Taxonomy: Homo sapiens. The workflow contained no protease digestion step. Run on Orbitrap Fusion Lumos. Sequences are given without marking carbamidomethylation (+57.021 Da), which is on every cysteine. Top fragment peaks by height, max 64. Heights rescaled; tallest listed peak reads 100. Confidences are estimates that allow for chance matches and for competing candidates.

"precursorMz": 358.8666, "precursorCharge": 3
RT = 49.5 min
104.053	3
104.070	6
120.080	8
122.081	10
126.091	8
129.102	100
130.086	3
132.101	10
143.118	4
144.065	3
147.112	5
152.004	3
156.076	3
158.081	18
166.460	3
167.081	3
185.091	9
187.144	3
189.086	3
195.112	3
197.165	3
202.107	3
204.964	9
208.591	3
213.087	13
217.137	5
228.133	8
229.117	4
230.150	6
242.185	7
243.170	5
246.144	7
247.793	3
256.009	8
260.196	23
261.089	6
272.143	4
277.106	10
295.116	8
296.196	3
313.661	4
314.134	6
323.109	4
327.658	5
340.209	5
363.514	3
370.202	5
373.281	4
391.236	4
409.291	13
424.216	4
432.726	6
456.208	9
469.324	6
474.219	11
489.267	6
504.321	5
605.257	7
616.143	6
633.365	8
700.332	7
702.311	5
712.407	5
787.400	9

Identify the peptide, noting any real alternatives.
PDTKEMLKL
Confidence: 99%
Close rivals: none found

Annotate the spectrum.
132.101 [y1] | 260.196 [y2] | 373.281 [y3] | 187.144 [y3++] | 504.321 [y4] | 633.365 [y5] | 489.267 [y8++] | 213.087 [b2] | 314.134 [b3] | 702.311 [b6] | 242.185 [y2-H2O] | 243.170 [y2-NH3] | 424.216 [b4-H2O] | 185.091 [a2] | 474.219 [internal DTKE] | 104.053 [Imm-M]

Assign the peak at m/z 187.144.
The peak at m/z 187.144 belongs to y3++, i.e. the last 3 residues (LKL), charge 2+.

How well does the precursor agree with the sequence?
-1.0 ppm, based on a calculated m/z of 358.8670.

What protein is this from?
Small ribosomal subunit protein eS17 (RPS17, P08708), residues 100 to 108.